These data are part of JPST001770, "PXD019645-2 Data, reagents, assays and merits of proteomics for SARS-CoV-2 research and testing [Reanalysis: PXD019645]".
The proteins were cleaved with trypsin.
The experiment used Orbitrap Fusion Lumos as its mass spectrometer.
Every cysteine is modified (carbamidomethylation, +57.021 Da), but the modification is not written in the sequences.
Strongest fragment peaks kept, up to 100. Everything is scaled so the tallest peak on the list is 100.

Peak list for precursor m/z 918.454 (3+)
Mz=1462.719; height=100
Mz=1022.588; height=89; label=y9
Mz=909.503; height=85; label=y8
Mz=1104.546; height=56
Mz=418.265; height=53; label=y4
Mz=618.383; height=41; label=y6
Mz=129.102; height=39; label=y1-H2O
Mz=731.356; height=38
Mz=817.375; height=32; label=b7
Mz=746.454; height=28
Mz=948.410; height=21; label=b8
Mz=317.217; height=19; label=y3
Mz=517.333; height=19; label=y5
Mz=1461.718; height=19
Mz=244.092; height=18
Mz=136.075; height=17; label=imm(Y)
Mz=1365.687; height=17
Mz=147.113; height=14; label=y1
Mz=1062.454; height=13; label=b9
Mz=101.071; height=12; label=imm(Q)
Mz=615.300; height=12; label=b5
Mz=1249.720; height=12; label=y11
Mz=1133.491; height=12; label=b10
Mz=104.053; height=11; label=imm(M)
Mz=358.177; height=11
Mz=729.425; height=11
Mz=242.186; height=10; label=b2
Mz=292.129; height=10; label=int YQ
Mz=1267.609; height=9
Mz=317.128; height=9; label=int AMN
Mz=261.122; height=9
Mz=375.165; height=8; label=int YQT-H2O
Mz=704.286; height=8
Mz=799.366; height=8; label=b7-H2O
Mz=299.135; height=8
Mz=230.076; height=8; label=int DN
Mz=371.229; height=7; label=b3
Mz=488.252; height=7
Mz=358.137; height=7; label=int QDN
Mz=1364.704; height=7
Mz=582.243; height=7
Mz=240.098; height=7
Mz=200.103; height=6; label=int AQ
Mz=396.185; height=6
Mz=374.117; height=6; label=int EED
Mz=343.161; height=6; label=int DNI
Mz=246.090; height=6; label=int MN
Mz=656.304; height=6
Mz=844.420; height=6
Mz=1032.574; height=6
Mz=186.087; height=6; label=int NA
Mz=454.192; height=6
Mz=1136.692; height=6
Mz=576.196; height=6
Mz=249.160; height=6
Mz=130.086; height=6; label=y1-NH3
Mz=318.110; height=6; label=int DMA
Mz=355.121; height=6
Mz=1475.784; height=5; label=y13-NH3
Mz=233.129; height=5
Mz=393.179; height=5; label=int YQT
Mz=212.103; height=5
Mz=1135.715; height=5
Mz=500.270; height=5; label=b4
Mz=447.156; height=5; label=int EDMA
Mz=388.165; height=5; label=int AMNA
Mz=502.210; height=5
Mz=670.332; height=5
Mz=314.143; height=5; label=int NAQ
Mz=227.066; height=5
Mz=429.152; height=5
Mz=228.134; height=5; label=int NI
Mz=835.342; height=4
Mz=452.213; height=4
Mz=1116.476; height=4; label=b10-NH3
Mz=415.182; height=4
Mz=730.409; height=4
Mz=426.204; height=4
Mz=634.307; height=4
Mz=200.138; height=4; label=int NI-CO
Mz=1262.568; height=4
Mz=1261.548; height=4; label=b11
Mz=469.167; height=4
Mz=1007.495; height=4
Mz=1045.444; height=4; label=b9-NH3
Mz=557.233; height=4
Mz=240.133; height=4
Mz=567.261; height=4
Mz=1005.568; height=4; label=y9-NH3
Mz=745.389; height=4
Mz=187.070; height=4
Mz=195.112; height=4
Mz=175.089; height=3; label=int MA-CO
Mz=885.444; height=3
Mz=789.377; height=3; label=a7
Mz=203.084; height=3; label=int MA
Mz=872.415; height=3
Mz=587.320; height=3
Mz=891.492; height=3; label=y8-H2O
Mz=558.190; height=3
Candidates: {"LKEEDMAMNAQQDNILYQTVTGLK": 0.99}
Formula: C117H193N31O41S2
Calculated monoisotopic mass: 2752.3412 Da
Cleavages seen: 17 of 23
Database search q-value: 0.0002
Neutral mass: 2752.340 Da
Likely also present: GEGMPPYPYLPGICER/2 at m/z 918.43, with 187.070 b2, 244.092 b3, 1007.495 y8, 1104.546 y9, 1267.609 y10, 1461.718 y12